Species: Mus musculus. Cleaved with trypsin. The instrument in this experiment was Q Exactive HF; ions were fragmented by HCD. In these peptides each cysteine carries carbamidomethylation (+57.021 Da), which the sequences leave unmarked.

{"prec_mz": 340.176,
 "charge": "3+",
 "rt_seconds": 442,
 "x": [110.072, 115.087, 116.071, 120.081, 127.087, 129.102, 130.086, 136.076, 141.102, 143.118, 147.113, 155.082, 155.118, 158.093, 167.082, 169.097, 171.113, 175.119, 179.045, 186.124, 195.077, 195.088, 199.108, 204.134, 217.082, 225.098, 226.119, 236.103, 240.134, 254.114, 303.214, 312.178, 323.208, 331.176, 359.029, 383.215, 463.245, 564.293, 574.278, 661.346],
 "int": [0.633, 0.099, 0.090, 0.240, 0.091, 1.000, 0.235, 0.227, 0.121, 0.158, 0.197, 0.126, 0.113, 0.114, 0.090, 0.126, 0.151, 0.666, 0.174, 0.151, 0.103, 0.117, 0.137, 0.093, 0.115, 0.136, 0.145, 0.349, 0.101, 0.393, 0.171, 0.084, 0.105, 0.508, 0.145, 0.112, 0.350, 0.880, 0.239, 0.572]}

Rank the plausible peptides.
1) NGSVPTCKR: 0.99

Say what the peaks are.
158.093,y1-17
175.119,y1
303.214,y2
331.176,y5^2+
463.245,y3
564.293,y4
661.346,y5